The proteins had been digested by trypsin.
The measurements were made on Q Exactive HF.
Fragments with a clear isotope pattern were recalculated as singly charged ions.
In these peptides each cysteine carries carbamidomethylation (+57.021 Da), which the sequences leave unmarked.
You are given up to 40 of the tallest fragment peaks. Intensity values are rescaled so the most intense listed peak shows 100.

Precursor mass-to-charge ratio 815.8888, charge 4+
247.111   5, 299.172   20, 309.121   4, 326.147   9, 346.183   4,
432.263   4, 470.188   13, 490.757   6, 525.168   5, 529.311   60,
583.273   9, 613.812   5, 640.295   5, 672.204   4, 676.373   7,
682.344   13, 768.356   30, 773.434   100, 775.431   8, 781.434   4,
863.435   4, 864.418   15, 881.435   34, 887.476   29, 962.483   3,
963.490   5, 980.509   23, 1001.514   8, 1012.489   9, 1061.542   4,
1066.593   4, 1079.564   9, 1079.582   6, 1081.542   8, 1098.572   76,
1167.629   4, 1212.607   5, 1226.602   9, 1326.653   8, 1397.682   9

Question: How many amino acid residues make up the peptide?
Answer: Length: 29 residues.

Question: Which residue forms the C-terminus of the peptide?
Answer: R, that is, arginine.

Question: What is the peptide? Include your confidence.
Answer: QGIPDEQIVVM(ox)MYDDIANNPNNPFPGSIR [90%] or QGIPDEQIVVMM(ox)YDDIANNPNNPFPGSIR [5%]
Too few site-determining ions to place the modification firmly.

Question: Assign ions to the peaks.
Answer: 432.263 [y4], 529.311 [y5], 676.373 [y6], 773.434 [y7], 887.476 [y8], 1001.514 [y9], 1098.572 [y10], 1212.607 [y11], 1326.653 [y12], 1397.682 [y13], 299.172 [b3], 640.295 [b6], 768.356 [b7], 881.435 [b8], 980.509 [b9], 1079.582 [b10], 1226.602 [b11], 1081.542 [y10-NH3], 863.435 [b8-H2O], 864.418 [b8-NH3], 962.483 [b9-H2O], 963.490 [b9-NH3], 1061.542 [b10-H2O], 247.111 [int(VM(ox))], 326.147 [int(NNP)], 346.183 [int(VVM(ox))], 470.188 [int(PDEQ)], 525.168 [int(MYDD)], 583.273 [int(PDEQI)], 682.344 [int(PDEQIV)]